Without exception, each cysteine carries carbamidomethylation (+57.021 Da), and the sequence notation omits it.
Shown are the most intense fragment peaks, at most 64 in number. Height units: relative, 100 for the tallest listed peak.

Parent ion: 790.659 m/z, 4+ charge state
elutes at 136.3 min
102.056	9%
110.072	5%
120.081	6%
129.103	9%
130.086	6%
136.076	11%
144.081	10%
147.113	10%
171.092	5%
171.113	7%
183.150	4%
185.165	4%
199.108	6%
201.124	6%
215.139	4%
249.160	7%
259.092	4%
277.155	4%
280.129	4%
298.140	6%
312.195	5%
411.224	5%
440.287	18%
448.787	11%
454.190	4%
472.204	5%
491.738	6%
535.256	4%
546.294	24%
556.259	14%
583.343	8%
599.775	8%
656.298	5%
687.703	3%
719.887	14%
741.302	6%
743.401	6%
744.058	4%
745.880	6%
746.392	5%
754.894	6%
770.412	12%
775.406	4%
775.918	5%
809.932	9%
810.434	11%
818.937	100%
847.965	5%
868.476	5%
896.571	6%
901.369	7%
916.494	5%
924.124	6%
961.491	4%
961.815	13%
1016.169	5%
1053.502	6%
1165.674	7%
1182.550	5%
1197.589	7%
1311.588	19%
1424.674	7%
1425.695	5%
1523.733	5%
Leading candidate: (ac)-ASPLPREMEEELVPTGSEPGDTRAKPPVK, firm
Modified residues: acetylation on the N-terminus; Calculated mass: 3158.5918 Da; Bonds covered: 13 of 28; Source protein: 182 kDa tankyrase-1-binding protein (TNKS1BP1, Q9C0C2); Protein positions: 13-41; Organism: Homo sapiens
Ions assigned: 147.113 y1, 440.287 y4, 896.571 y8, 448.787 y8++, 1165.674 y11, 583.343 y11++, 719.887 y14++, 770.412 y15++, 818.937 y16++, 546.294 y16+++, 868.476 y17++, 298.140 b3, 411.224 b4, 1053.502 b9, 1182.550 b10, 1311.588 b11, 656.298 b11++, 1424.674 b12, 1523.733 b13, 129.103 y1-H2O, 130.086 y1-NH3, 809.932 y16-H2O++, 916.494 y18-NH3++, 280.129 b3-H2O, 775.406 b7-H2O, 171.113 int(PT-CO), 199.108 int(PT), 259.092 int(EE), 472.204 int(PTGSE), 102.056 immonium E, 810.434 y16-H2O++ isotope

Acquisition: The sample comes from Homo sapiens. Sample conditions: method: Q Exactive, LC-MS/MS. Method used for fragmentation: HCD.